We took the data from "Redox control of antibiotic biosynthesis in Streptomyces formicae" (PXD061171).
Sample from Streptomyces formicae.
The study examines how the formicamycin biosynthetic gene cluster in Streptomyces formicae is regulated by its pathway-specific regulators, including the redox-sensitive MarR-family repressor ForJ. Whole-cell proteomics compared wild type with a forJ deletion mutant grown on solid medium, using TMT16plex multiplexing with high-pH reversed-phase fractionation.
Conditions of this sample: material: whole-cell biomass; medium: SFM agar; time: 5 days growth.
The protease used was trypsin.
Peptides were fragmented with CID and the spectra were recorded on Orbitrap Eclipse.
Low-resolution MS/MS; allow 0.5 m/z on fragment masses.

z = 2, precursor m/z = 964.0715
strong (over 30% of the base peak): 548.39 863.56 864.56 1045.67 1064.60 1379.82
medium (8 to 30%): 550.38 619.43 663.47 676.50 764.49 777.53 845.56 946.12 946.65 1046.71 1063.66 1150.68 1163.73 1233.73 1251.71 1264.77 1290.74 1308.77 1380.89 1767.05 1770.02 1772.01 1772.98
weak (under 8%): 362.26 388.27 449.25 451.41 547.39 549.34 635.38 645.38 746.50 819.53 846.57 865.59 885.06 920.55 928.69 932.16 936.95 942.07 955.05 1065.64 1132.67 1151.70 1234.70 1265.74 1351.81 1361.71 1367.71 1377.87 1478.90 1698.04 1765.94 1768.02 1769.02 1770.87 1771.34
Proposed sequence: [TMTpro]-GSTITVTVSTGAPK[TMTpro], 0.99
Chemical formula: C72[13C]14H149N17[15N]4O27
Calculated mass: 1926.1283 Da
Precursor mass error: +0.1 ppm
Cleavages seen: 12 of 13
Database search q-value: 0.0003
Protein's organism: Streptomyces formicae
Observed mass: 1926.128 Da
Residues whose order the peaks leave open: T7-V8
Fragment matches: 362.26 [b1], 449.25 [b2], 451.41 [y1], 548.39 [y2], 549.34 [y2 isotope], 550.38 [b3], 619.43 [y3], 635.38 [a4], 645.38 [b4-H2O], 663.47 [b4], 676.50 [y4], 746.50 [b5-H2O], 764.49 [b5], 777.53 [y5], 845.56 [b6-H2O], 863.56 [b6], 864.56 [y6], 865.59 [y6 isotope], 946.65 [b7-H2O or y7-NH3], 955.05 [precursor-H2O++], 1045.67 [b8-H2O], 1046.71 [b8-H2O isotope], 1063.66 [b8], 1064.60 [y8], 1065.64 [y8 isotope], 1132.67 [b9-H2O], 1150.68 [b9], 1151.70 [b9 isotope], 1163.73 [y9], 1233.73 [b10-H2O], 1234.70 [b10-H2O isotope], 1251.71 [b10], 1264.77 [y10], 1265.74 [y10 isotope], 1290.74 [b11-H2O], 1308.77 [b11], 1351.81 [a12], 1361.71 [b12-H2O], 1377.87 [y11], 1379.82 [b12], 1380.89 [b12 isotope], 1478.90 [y12]